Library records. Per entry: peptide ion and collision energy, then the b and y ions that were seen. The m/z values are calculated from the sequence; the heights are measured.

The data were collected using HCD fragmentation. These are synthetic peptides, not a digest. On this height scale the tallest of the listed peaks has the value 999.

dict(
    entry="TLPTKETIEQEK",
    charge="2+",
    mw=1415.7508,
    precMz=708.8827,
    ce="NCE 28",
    mass_to_charge=[147.113,215.139,276.155,312.192,404.214,502.767,533.257,553.290,601.817,646.341,658.359,670.377,747.388,876.431,1004.526,1105.573,1202.626],
    intensity=[30,60,20,10,20,50,30,60,999,20,50,10,60,100,70,50,280],
    annotation=["y1","b2","y2","b3","y3","y8(2+)","y4","y9(2+)","y10(2+)","y5","y11(2+)","b6","y6","y7","y8","y9","y10"]
)

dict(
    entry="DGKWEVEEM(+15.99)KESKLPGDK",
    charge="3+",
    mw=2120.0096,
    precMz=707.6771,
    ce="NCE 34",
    mass_to_charge=[147.113,173.056,262.140,301.151,319.161,416.214,487.230,529.298,574.803,616.273,639.324,657.393,703.845,715.341,744.425,753.379,796.867,817.901,844.384,853.409,873.468,901.935,910.940,973.426,1001.563,1148.598,1277.641,1406.683],
    intensity=[110,10,90,110,110,999,150,120,60,80,30,30,50,70,140,70,20,70,50,20,150,30,110,40,60,20,10,20],
    annotation=["y1","b2","y2","b3","y3","y4","b4","y5","y10(2+)","b5","y11(2+)","y6","y12(2+)","b6","y7","y13(2+)","b13(2+)","y14(2+)","b7","b14(2+)","y8","b15(2+)","y15(2+)","b8","y9","y10","y11","y12"]
)

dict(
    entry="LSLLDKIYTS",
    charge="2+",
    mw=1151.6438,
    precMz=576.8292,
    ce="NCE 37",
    mass_to_charge=[106.050,201.123,207.098,314.207,370.161,427.292,483.245,524.308,542.318,611.340,670.413,726.367,783.497,839.451,946.561,952.535,1039.567],
    intensity=[310,999,589,310,60,80,20,40,130,210,589,410,310,270,90,70,70],
    annotation=["y1","b2","y2","b3","y3","b4","y4","b9(2+)","b5","y5","b6","y6","b7","y7","b8","y8","y9"]
)

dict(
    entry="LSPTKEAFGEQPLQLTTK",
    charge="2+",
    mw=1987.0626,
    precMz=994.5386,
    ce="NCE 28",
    mass_to_charge=[248.160,349.208,462.292,590.351,656.361,727.398,795.430,800.488,874.467,894.481,928.546,937.997,1057.589,1060.531,1114.610,1188.589,1261.679,1332.716,1461.758],
    intensity=[45,136,136,45,136,182,91,318,136,999,91,136,45,45,363,136,227,182,136],
    annotation=["y2","y3","y4","y5","b6","b7","y14(2+)","y7","b8","y16(2+)","y8","y17(2+)","y9","b10","y10","b11","y11","y12","y13"]
)